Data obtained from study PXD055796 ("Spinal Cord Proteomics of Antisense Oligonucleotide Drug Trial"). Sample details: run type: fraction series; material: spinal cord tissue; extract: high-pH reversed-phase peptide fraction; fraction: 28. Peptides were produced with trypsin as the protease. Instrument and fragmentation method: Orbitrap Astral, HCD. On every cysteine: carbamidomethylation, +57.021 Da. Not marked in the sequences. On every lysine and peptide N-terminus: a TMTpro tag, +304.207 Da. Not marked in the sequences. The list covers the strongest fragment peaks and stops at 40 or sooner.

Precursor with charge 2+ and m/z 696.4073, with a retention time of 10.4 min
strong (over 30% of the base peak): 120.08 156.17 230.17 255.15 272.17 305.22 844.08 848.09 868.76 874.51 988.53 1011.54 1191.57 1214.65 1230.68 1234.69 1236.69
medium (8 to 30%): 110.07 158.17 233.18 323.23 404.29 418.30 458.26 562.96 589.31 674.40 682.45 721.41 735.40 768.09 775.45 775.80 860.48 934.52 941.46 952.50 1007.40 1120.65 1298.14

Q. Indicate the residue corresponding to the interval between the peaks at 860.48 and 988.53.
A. The step is 128.05; glutamine (Q) has residue mass 128.06 and matches it.

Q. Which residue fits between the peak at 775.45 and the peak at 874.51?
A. The spacing comes out at 99.06. That corresponds to valine (V), residue mass 99.07.

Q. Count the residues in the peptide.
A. Peptide length = 9 residues.

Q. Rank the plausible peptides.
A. VQWGVFVPR
Estimated probability: 0.99

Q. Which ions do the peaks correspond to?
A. 120.08 imm F, 255.15 y2-NH3, 272.17 y2, 305.22 cleaved tag, 404.29 b1, 674.40 y6, 775.45 b4, 860.48 y7, 874.51 b5, 988.53 y8, 1120.65 b7

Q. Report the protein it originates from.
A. WD repeat-containing protein 75 (WDR75, Q8IWA0), residues 629 to 637.

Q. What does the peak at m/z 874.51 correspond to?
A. The m/z 874.51 peak is b5, meaning the first 5 residues (VQWGV), charge 1+.

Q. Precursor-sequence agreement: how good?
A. Since the calculated m/z is 696.4096, the error works out to -3.3 ppm.

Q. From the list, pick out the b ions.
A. b1, b4, b5 and b7.